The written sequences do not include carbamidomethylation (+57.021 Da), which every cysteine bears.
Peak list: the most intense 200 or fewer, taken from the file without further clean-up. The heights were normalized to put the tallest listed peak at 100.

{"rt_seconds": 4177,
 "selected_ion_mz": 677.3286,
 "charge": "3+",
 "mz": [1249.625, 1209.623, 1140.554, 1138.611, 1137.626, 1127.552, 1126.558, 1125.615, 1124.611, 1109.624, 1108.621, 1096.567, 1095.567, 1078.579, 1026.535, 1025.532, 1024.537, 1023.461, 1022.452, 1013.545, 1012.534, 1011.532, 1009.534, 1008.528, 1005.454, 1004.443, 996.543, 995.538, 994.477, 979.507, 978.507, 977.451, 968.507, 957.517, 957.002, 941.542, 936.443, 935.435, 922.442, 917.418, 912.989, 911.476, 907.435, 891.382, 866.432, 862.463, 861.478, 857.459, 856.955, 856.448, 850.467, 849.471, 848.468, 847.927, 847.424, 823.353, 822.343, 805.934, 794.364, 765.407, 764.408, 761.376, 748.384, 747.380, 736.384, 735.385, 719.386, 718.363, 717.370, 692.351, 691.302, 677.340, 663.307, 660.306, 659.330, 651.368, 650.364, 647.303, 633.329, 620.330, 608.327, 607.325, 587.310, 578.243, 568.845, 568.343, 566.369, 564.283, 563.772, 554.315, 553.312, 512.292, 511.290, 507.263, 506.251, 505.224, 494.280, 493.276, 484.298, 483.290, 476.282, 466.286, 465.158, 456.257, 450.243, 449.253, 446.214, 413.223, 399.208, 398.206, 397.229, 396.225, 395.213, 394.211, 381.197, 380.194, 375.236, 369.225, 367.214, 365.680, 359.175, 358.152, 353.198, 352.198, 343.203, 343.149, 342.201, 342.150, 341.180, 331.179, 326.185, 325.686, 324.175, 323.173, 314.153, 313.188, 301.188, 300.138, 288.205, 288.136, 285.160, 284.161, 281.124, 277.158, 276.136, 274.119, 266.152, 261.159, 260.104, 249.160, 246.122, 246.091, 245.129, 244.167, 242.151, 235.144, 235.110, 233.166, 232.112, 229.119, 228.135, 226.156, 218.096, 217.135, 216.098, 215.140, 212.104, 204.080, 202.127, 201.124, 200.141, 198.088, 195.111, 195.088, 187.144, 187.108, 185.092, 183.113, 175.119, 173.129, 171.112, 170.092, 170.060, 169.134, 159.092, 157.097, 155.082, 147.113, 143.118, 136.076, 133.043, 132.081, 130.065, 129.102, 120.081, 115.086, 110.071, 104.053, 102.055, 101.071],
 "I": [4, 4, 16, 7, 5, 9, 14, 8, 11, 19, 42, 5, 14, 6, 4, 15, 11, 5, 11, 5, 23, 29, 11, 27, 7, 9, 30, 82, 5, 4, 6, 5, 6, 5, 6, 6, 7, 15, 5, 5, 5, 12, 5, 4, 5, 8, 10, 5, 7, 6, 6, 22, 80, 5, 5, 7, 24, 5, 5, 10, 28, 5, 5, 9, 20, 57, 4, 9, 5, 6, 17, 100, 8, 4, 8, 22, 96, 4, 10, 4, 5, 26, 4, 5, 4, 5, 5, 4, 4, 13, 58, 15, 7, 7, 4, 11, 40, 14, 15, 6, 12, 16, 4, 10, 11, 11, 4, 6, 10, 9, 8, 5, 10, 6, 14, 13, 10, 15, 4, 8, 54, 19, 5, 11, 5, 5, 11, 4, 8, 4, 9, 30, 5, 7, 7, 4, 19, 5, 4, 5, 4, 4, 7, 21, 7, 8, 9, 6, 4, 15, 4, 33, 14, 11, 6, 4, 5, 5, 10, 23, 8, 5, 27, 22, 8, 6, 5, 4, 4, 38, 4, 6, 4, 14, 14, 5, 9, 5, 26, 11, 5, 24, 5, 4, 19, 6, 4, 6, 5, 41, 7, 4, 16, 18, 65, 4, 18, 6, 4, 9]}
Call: GHYFWMLSPFNPPSPPR
P(correct): 99%
Runners-up: none
Modified residues: none
Calculated mass: 2028.9669 Da
Precursor mass error: -1.4 ppm
Bonds covered: 14 of 16
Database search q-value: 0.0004
Source protein: Proteoglycan 4 isoform X1 (PRG4, A0A6J2EH50)
Location: 847-863
Taxon: Zalophus californianus
Residues the ladder does not order: G1-H2
Fragment assignments: 104.053 (immonium M), 110.071 (immonium H), 120.081 (immonium F), 136.076 (immonium Y), 159.092 (immonium W), 175.119 (y1), 195.088 (b2), 277.158 (y5++), 325.686 (y6++), 326.185 (y6++ isotope), 352.198 (y3-NH3), 358.152 (b3), 359.175 (internal PFN), 369.225 (y3), 456.257 (y4), 505.224 (b4), 553.312 (y5), 554.315 (y5 isotope), 650.364 (y6), 651.368 (y6 isotope), 663.307 (a5), 691.302 (b5), 747.380 (y7-NH3), 748.384 (y7-NH3 isotope), 764.408 (y7), 765.407 (y7 isotope), 822.343 (b6), 823.353 (b6 isotope), 907.435 (a7), 911.476 (y8), 917.418 (b7-H2O), 935.435 (b7), 936.443 (b7 isotope), 1004.443 (b8-H2O), 1005.454 (b8-H2O isotope), 1008.528 (y9), 1009.534 (y9 isotope), 1022.452 (b8), 1023.461 (b8 isotope), 1095.567 (y10), 1096.567 (y10 isotope)

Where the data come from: organism=Zalophus californianus. Recorded for this sample: material: plasma, undepleted. Digestion of the proteins employed trypsin. Instrument: Orbitrap Fusion Lumos.